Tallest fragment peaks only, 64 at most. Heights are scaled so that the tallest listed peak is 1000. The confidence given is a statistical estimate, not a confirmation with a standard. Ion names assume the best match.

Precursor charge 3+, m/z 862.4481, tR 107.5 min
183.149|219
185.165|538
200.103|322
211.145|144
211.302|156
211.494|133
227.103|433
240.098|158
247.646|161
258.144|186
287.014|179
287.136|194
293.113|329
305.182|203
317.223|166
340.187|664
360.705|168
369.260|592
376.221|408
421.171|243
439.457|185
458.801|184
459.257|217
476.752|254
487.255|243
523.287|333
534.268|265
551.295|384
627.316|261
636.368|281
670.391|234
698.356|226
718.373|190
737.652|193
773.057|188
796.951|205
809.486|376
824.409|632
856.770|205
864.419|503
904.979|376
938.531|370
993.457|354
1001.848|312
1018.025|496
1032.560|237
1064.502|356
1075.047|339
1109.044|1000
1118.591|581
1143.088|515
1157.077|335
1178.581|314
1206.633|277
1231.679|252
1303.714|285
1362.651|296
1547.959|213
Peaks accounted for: PI-28 internal (183.15) | a2 (185.17) | PI internal (211.15) | PE internal (227.10) | b3 (369.26) | y4-17 (534.27) | y4 (551.30) | b7 (809.49) | y14^2+ (824.41) | precursor-17^3+ (856.77) | y7 (864.42) | b16^2+ (904.98) | b8 (938.53) | y8 (993.46) | b18^2+ (1018.03) | y9 (1064.50) | b19^2+ (1075.05) | y19^2+ (1109.04) | y20-17^2+ (1178.58) | y12 (1362.65)
Sequence: VIRPITEEERANIAESPENYVR
Match confidence: 0.90
PTMs: none
Formula: C111H181N33O38
Calculated monoisotopic mass: 2584.3245 Da
Mass error: -0.8 ppm
Intensity explained: 45%
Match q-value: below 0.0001
Taxon: Chlorobaculum tepidum
Neutral mass: 2584.322 Da
Stretches of unproven order: V1-R3, P4-E7, E9-R10, A11-I13, P17-E18, Y20-R22

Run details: The sample is from Chlorobaculum tepidum TLS. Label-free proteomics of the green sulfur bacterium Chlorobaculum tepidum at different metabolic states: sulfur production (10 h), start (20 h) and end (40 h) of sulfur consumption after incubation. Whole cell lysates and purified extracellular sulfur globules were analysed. The sample: material: whole cell lysate; time: 20 hours post incubation. Enzyme used for proteolysis: trypsin. Fragmentation method: HCD.